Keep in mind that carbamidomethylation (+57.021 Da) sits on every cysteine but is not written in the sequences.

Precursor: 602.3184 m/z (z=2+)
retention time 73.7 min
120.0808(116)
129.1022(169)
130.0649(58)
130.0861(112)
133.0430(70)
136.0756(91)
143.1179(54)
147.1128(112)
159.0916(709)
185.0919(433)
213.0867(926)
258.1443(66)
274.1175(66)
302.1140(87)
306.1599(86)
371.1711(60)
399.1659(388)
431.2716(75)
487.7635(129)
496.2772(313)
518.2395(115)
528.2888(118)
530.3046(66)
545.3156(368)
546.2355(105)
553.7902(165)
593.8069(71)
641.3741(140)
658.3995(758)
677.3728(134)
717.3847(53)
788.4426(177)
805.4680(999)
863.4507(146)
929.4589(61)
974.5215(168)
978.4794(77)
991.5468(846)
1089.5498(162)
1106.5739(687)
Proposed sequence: PDWFLNRQK
Conf.: 99%
Competing matches: n/a
Mods: none; Formula: C56H82N16O14; Precursor error: +2.2 ppm; Bonds covered: 8 of 8; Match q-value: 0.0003; Protein: Small ribosomal subunit protein uS13 (LOC113493481, A0A2H4WW82); Measured neutral mass: 1202.622 Da; Specificity: one end was not made by the enzyme
Labelled peaks: 120.0808 (immonium F), 129.1022 (y1-H2O+), 130.0861 (y1-NH3+), 147.1128 (y1+), 159.0916 (immonium W), 185.0919 (a2+), 213.0867 (b2+), 258.1443 (y2-NH3+), 274.1175 (DW-CO internal), 302.1140 (DW internal), 371.1711 (a3+), 399.1659 (b3+), 431.2716 (y3+), 487.7635 (y7-NH3++), 496.2772 (y7++), 518.2395 (a4+), 528.2888 (y4-NH3+), 545.3156 (y4+), 546.2355 (b4+), 553.7902 (y8++), 593.8069 (p-NH3++), 641.3741 (y5-NH3+), 658.3995 (y5+), 788.4426 (y6-NH3+), 805.4680 (y6+), 929.4589 (b7+), 974.5215 (y7-NH3+), 991.5468 (y7+), 1089.5498 (y8-NH3+), 1106.5739 (y8+)

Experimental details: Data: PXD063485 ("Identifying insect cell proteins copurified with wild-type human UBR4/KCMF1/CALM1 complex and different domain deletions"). In terms of species, the sample is from Trichoplusia ni. Recorded for this sample: strain: High Five cells; material: purified recombinant human UBR4/KCMF1/CALM1 complex with copurified insect proteins; extract: HisTrap affinity and size-exclusion purification. Proteolytic enzyme: trypsin. Spectra from Orbitrap Exploris 480, fragmentation method HCD.